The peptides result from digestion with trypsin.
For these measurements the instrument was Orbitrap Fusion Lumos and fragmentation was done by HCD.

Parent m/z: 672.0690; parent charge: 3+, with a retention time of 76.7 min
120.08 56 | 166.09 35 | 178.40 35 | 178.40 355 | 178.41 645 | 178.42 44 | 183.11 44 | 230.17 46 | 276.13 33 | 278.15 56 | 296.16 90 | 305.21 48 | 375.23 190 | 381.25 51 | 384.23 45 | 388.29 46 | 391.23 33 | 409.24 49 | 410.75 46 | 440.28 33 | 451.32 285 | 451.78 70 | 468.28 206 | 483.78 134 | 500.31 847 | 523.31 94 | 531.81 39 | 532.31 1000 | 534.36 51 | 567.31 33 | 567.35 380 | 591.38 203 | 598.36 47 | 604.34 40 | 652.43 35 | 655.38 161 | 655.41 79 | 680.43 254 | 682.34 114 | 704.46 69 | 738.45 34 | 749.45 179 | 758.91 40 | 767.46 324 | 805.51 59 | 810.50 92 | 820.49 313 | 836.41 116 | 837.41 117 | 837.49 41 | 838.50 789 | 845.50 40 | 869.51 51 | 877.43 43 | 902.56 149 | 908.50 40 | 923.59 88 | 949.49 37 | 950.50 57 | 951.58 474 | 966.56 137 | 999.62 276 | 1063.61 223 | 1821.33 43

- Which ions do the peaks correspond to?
  * 451.32 = y1 +K(+304.21)
* 598.36 = y2 +M(+15.99)
* 655.38 = y3 +G
* 869.51 = y5 +TL
* 966.56 = y6 +P
* 483.78 = y6++
* 1063.61 = y7 +P
* 532.31 = y7++
* 468.28 = b1 +(+304.21)-Y
* 567.35 = b2 +V
* 680.43 = b3 +I
* 767.46 = b4 +S
* 838.50 = b5 +A
* 951.58 = b6 +I
* 534.36 = y2-CH4SO
* 591.38 = y3-CH4SO
* 704.46 = y4-CH4SO
* 805.51 = y5-CH4SO
* 902.56 = y6-CH4SO
* 451.78 = y6-CH4SO++
* 999.62 = y7-CH4SO
* 500.31 = y7-CH4SO++
* 523.31 = y7-H2O++
* 749.45 = b4-H2O
* 820.49 = b5-H2O
* 440.28 = a1
* 652.43 = a3
* 810.50 = a5
* 923.59 = a6
* 278.15 = int(PPT-H2O)
* 296.16 = int(PPT)
* 409.24 = int(IPPT)
* 305.21 = intact tag

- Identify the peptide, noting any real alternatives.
  * (+304.21)-YVISAIPPTLGM(+15.99)K(+304.21)	very high, 99%